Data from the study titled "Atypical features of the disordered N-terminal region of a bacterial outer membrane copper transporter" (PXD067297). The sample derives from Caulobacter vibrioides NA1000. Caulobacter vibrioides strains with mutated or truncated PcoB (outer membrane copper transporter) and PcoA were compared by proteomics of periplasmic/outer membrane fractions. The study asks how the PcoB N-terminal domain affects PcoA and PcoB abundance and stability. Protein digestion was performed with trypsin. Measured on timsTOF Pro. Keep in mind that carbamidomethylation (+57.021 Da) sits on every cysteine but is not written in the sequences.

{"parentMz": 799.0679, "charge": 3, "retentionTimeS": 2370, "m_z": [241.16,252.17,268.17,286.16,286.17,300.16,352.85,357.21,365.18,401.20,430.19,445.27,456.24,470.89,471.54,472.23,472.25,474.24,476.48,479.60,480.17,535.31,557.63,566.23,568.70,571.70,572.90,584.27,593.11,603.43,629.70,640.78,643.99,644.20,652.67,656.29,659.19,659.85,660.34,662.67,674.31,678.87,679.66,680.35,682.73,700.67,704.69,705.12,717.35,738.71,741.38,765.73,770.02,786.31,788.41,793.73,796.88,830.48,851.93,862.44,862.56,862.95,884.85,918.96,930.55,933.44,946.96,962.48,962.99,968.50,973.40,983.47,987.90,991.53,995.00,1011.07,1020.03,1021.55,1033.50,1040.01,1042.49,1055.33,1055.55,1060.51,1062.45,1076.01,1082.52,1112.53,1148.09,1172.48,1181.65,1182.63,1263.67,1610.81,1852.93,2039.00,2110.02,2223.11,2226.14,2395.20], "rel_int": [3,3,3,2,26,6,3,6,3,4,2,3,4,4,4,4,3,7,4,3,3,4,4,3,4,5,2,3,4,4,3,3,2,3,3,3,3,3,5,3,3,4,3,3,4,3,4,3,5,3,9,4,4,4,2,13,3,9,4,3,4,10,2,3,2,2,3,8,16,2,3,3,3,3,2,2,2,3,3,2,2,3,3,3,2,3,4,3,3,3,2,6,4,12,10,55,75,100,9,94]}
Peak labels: 830.48 -> y7, 1181.65 -> y10 +DHV, 659.85 -> y11++ +H, 741.38 -> y12++ +Y, 1610.81 -> y13 +E, 862.44 -> y14++ +I, 1852.93 -> y15 +E, 962.48 -> y16++ +A, 2039.00 -> y17 +D, 2110.02 -> y18 +A, 2223.11 -> y19 +L, 286.17 -> b3 +TAL, 357.21 -> b4 +A, 268.17 -> b3-H2O, 656.29 -> b12-H2O++, 2395.20 -> precursor, 286.16 -> int(WV)
Top candidate: TALADAEIEYHDHVSPTIWVK
How sure: very high, 99%
Mods: none
Elemental formula: C109H163N27O34
Monoisotopic mass: 2394.1856 Da
Precursor error: -1.5 ppm
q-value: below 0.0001
Neutral mass: 2394.182 Da
Residues whose order the peaks leave open: T1-A2, D12-V14, S15-K21